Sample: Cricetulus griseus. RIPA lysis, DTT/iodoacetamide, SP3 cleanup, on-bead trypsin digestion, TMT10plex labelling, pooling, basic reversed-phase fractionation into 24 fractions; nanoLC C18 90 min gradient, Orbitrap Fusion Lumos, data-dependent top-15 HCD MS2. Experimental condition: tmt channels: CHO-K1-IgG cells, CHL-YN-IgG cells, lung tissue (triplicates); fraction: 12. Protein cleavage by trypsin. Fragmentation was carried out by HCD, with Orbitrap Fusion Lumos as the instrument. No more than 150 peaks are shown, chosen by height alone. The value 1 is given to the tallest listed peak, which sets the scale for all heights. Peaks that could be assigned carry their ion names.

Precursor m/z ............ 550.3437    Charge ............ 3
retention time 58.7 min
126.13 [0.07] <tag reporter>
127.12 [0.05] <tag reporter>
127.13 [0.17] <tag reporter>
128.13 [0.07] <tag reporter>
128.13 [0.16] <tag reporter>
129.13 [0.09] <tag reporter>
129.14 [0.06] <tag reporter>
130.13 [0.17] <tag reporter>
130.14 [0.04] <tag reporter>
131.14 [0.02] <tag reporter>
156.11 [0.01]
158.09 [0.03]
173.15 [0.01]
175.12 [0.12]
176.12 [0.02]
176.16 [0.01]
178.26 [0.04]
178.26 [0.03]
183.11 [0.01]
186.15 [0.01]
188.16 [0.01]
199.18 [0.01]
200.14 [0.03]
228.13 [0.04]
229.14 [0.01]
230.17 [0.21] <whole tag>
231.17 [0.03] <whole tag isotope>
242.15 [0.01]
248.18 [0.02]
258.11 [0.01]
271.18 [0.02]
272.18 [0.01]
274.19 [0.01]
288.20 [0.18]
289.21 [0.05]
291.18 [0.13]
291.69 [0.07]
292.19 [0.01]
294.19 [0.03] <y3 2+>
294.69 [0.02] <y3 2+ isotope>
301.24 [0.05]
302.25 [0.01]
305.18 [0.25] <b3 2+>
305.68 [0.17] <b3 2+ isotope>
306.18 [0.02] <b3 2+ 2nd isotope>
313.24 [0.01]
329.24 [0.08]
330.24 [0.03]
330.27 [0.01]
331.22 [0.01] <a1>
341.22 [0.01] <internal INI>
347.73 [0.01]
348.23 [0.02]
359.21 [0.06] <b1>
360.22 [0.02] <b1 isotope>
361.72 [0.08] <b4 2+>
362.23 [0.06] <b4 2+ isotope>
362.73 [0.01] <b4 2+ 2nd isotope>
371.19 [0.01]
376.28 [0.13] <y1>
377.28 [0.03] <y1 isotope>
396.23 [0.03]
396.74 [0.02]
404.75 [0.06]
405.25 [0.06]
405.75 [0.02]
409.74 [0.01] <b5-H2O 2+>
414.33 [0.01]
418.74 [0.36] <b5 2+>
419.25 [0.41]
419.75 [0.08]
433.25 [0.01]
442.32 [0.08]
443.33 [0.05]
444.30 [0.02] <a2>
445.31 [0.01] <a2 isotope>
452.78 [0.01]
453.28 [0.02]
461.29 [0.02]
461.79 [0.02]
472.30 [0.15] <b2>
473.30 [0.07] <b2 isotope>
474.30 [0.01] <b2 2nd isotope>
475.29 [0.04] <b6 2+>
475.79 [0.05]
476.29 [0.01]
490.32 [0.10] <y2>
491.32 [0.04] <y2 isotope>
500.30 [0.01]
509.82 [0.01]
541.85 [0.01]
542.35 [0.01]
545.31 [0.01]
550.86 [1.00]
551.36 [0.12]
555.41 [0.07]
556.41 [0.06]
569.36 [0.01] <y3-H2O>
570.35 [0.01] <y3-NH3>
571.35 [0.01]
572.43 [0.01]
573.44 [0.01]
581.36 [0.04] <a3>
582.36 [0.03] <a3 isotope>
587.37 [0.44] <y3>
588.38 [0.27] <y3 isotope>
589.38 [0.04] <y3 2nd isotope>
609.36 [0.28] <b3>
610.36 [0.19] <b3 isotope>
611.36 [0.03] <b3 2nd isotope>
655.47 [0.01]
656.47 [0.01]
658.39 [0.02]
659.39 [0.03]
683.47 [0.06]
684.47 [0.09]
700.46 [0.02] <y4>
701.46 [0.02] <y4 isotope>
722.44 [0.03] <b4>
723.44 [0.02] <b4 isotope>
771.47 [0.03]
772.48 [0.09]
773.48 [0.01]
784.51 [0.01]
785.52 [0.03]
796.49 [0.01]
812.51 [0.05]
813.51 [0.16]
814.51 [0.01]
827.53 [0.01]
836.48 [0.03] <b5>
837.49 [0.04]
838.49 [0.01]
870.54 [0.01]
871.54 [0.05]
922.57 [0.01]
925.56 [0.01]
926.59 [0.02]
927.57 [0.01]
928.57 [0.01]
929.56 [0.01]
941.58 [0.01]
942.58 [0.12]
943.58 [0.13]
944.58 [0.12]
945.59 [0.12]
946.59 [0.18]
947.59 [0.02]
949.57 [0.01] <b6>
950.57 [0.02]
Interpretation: (tmt)-ELHINIIPNK(tmt) - 50% or (tmt)-ELHINLIPNK(tmt) - 50%